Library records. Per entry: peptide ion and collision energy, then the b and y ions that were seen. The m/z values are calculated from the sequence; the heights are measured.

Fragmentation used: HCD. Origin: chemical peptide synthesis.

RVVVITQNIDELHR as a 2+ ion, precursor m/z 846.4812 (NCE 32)
- 175.119	100 [y1]
- 312.178	6 [y2]
- 425.262	23 [y3]
- 554.305	64 [y4]
- 759.425	6 [b13^2+]
- 768.431	6 [y13^2+]
- 782.416	9 [y6]
- 896.458	5 [y7]
- 910.547	7 [b8]
- 1125.565	20 [y9]
- 1138.658	52 [b10]
- 1238.649	11 [y10]
- 1267.700	16 [b11]
- 1380.785	8 [b12]
- 1517.844	13 [b13]

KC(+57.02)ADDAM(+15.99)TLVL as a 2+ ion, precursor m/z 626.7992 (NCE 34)
- 132.102	21 [y1]
- 231.170	70 [y2]
- 289.133	5 [b2]
- 331.134	9 [b6^2+]
- 360.170	7 [b3]
- 404.652	100 [b7^2+]
- 455.176	65 [b8^2+]
- 475.197	12 [b4]
- 511.718	3 [b9^2+]
- 590.224	22 [b5]
- 592.337	1 [y5]
- 661.261	83 [b6]
- 808.296	56 [b7]
- 909.344	96 [b8]
- 1022.428	45 [b9]
- 1121.497	4 [b10]

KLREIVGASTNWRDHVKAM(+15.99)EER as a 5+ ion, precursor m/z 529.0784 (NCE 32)
- 175.119	34 [y1]
- 199.647	1 [b3^2+]
- 242.186	2 [b2]
- 264.169	13 [b4^2+]
- 290.623	2 [y4^2+]
- 304.162	41 [y2]
- 320.711	28 [b5^2+]
- 326.142	8 [y5^2+]
- 370.245	37 [b6^2+]
- 390.189	27 [y6^2+]
- 398.287	1 [b3]
- 398.756	4 [b7^2+]
- 433.204	10 [y3]
- 434.274	8 [b8^2+]
- 439.724	13 [y7^2+]
- 477.790	2 [b9^2+]
- 491.574	2 [y11^3+]
- 508.253	24 [y8^2+]
- 527.330	8 [b4]
- 542.962	5 [b14^3+]
- 563.271	15 [y13^3+]
- 565.767	2 [y9^2+]
- 580.240	8 [y4]
- 588.648	11 [b15^3+]
- 592.281	35 [y14^3+]
- 615.960	15 [y15^3+]
- 634.967	100 [y16^3+]
- 640.414	14 [b5]
- 643.817	2 [y10^2+]
- 651.277	23 [y5]
- 667.990	14 [y17^3+]
- 736.857	4 [y11^2+]
- 739.482	4 [b6]
- 779.372	12 [y6]
- 793.878	3 [y12^2+]
- 813.939	4 [b14^2+]
- 844.402	3 [y13^2+]
- 878.440	2 [y7]
- 882.469	5 [b15^2+]
- 887.918	5 [y14^2+]
- 951.947	3 [y16^2+]

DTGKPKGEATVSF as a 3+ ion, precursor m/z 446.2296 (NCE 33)
- 166.086	100 [y1]
- 217.082	16 [b2]
- 253.118	31 [y2]
- 274.103	1 [b3]
- 314.177	1 [b6^2+]
- 342.687	1 [b7^2+]
- 402.198	2 [b4]
- 407.209	1 [b8^2+]
- 419.719	1 [y8^2+]
- 442.727	1 [b9^2+]
- 468.245	1 [y9^2+]
- 493.251	4 [b10^2+]
- 499.251	1 [b5]
- 542.785	1 [b11^2+]
- 586.301	1 [b12^2+]
- 627.346	1 [b6]
- 684.367	2 [b7]
- 813.410	1 [b8]
- 838.430	1 [y8]
- 884.447	2 [b9]
- 985.495	3 [b10]
- 1084.563	1 [b11]

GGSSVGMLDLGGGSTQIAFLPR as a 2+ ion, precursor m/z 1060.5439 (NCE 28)
- 175.119	11 [y1]
- 272.172	83 [y2]
- 385.256	46 [y3]
- 388.183	12 [b5]
- 532.324	20 [y4]
- 576.245	7 [b7]
- 603.361	35 [y5]
- 689.329	9 [b8]
- 804.356	11 [b9]
- 844.504	8 [y7]
- 917.440	10 [b10]
- 1089.605	17 [y10]
- 1146.627	38 [y11]
- 1203.648	100 [y12]
- 1316.732	37 [y13]
- 1431.759	60 [y14]
- 1544.843	28 [y15]
- 1732.905	21 [y17]

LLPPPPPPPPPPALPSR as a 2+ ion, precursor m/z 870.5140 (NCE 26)
- 227.175	1 [b2]
- 417.745	1 [y8^2+]
- 421.281	1 [b4]
- 466.272	2 [y9^2+]
- 514.798	2 [y10^2+]
- 563.324	21 [y11^2+]
- 611.851	11 [y12^2+]
- 660.377	80 [y13^2+]
- 708.904	13 [y14^2+]
- 757.430	100 [y15^2+]
- 931.536	1 [y9]
- 1028.589	2 [y10]
- 1125.641	2 [y11]
- 1222.694	2 [y12]
- 1319.747	2 [y13]
- 1416.800	1 [y14]

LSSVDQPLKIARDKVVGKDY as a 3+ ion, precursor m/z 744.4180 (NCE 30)
- 182.081	21 [y1]
- 201.123	62 [b2]
- 288.155	16 [b3]
- 297.108	27 [y2]
- 387.224	4 [b4]
- 425.203	17 [y3]
- 482.225	38 [y4]
- 502.251	17 [b5]
- 575.814	6 [y10^2+]
- 581.293	23 [y5]
- 630.309	6 [b6]
- 632.356	8 [y11^2+]
- 680.361	10 [y6]
- 696.404	9 [y12^2+]
- 712.399	8 [b13^2+]
- 727.362	4 [b7]
- 752.946	4 [y13^2+]
- 776.446	8 [b14^2+]
- 801.472	100 [y14^2+]
- 808.456	13 [y7]
- 825.981	10 [b15^2+]
- 865.502	37 [y15^2+]
- 875.515	11 [b16^2+]
- 904.025	6 [b17^2+]
- 923.015	93 [y16^2+]
- 968.073	12 [b18^2+]
- 972.549	28 [y17^2+]
- 1016.065	89 [y18^2+]
- 1025.586	4 [b19^2+]
- 1059.581	71 [y19^2+]
- 1079.584	3 [y9]
- 1150.621	6 [y10]
- 1263.706	5 [y11]
- 1601.937	3 [y14]

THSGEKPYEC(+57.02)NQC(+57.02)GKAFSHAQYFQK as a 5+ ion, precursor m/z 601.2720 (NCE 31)
- 147.113	33 [y1]
- 239.114	100 [b2]
- 275.171	10 [y2]
- 326.146	11 [b3]
- 383.167	4 [b4]
- 392.703	4 [y6^2+]
- 422.240	9 [y3]
- 450.714	5 [b8^2+]
- 461.233	8 [y7^2+]
- 504.749	4 [y8^2+]
- 512.210	14 [b5]
- 515.235	6 [b9^2+]
- 585.303	22 [y4]
- 613.801	20 [y10^2+]
- 640.305	10 [b6]
- 652.272	9 [b11^2+]
- 658.630	8 [y16^3+]
- 701.644	10 [y17^3+]
- 706.359	18 [y12^2+]
- 713.362	16 [y5]
- 716.302	3 [b12^2+]
- 755.998	7 [y18^3+]
- 763.997	7 [b20^3+]
- 784.399	24 [y6]
- 786.375	16 [y13^2+]
- 788.349	26 [y19^3+]
- 806.683	3 [b21^3+]
- 921.458	4 [y7]
- 924.394	3 [b16^2+]
- 987.441	4 [y16^2+]
- 1155.558	4 [y9]

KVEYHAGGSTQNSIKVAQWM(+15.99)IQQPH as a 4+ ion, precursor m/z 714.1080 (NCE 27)
- 156.077	100 [y1]
- 253.130	68 [y2]
- 311.669	5 [y5^2+]
- 329.171	19 [b5^2+]
- 344.170	12 [b10^3+]
- 364.690	7 [b6^2+]
- 381.188	13 [y3]
- 393.201	11 [b7^2+]
- 421.711	6 [b8^2+]
- 465.227	10 [b9^2+]
- 478.226	15 [y7^2+]
- 509.247	20 [y4]
- 515.751	10 [b10^2+]
- 542.256	10 [y8^2+]
- 622.331	47 [y5]
- 636.802	9 [b12^2+]
- 657.336	16 [b5]
- 671.339	10 [y17^3+]
- 680.318	16 [b13^2+]
- 691.356	16 [y11^2+]
- 695.689	15 [b19^3+]
- 709.353	22 [y19^3+]
- 733.032	6 [y20^3+]
- 736.860	9 [b14^2+]
- 744.700	16 [b20^3+]
- 747.898	7 [y12^2+]
- 769.366	21 [y6]
- 778.718	11 [y21^3+]
- 842.416	7 [b8]
- 848.435	29 [y14^2+]
- 876.087	12 [y23^3+]
- 909.110	16 [y24^3+]
- 912.465	10 [y15^2+]
- 949.990	21 [b18^2+]
- 955.445	16 [y7]
- 962.989	8 [y16^2+]
- 1043.029	7 [b19^2+]

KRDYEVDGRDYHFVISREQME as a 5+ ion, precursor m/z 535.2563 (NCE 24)
- 148.060	100 [y1]
- 200.619	3 [b3^2+]
- 279.101	13 [y2]
- 400.230	5 [b3]
- 446.713	7 [y7^2+]
- 453.719	39 [b7^2+]
- 496.247	4 [y8^2+]
- 512.239	45 [b12^3+]
- 561.262	41 [b13^3+]
- 589.614	39 [y14^3+]
- 594.285	22 [b14^3+]
- 617.794	14 [b10^2+]
- 699.326	6 [b11^2+]
- 758.348	6 [y18^3+]
- 767.855	17 [b12^2+]
- 779.335	19 [y6]
- 798.724	39 [b19^3+]
- 892.419	28 [y7]
- 991.488	4 [y8]

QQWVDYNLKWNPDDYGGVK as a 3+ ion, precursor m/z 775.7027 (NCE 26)
- 147.113	8 [y1]
- 246.181	2 [y2]
- 257.124	24 [b2]
- 303.203	2 [y3]
- 360.224	5 [y4]
- 425.701	16 [y8^2+]
- 443.204	6 [b3]
- 482.722	2 [y9^2+]
- 523.287	21 [y5]
- 542.272	2 [b4]
- 575.762	2 [y10^2+]
- 638.314	9 [y6]
- 639.809	14 [y11^2+]
- 657.299	1 [b5]
- 681.336	1 [b10^2+]
- 696.351	10 [y12^2+]
- 753.373	16 [y13^2+]
- 834.904	39 [y14^2+]
- 850.394	75 [y8]
- 892.418	100 [y15^2+]
- 941.952	52 [y16^2+]
- 964.437	35 [y9]
- 1034.992	65 [y17^2+]
- 1047.489	2 [b8]
- 1089.998	1 [b18^2+]
- 1099.021	1 [y18^2+]
- 1150.516	43 [y10]
- 1175.584	1 [b9]
- 1278.611	9 [y11]
- 1391.695	2 [y12]
- 1505.738	1 [y13]
- 1783.829	1 [y15]

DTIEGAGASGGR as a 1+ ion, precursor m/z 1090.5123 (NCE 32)
- 175.119	10 [y1]
- 376.194	5 [y4]
- 504.252	5 [y6]
- 587.267	4 [b6]
- 632.311	52 [y8]
- 715.326	5 [b8]
- 874.438	6 [y10]
- 975.485	100 [y11]

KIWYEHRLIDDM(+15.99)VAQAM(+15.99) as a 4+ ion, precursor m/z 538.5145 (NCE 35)
- 166.053	100 [y1]
- 237.090	39 [y2]
- 242.186	5 [b2]
- 365.149	2 [y3]
- 376.210	1 [b8^3+]
- 428.266	2 [b3]
- 429.219	1 [b6^2+]
- 436.186	4 [y4]
- 452.247	2 [b10^3+]
- 490.589	25 [b11^3+]
- 507.269	5 [b7^2+]
- 535.254	1 [y5]
- 539.601	17 [b12^3+]
- 563.811	2 [b8^2+]
- 572.624	1 [b13^3+]
- 591.329	2 [b4]
- 620.353	3 [b9^2+]
- 677.867	5 [b10^2+]
- 735.380	32 [b11^2+]
- 808.898	28 [b12^2+]
- 858.432	9 [b13^2+]
- 893.951	5 [b14^2+]
- 957.980	1 [b15^2+]

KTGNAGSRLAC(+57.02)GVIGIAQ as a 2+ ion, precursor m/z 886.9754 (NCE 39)
- 147.076	100 [y1]
- 218.114	70 [y2]
- 230.150	4 [b2]
- 558.783	8 [b11^2+]
- 587.293	40 [b12^2+]
- 636.828	33 [b13^2+]
- 693.370	7 [b14^2+]
- 721.880	11 [b15^2+]
- 772.404	10 [y16^2+]
- 772.406	10 [b8]
- 956.527	6 [b10]
- 1116.558	12 [b11]
- 1173.579	23 [b12]
- 1272.648	12 [b13]
- 1301.699	5 [y13]
- 1442.753	9 [b15]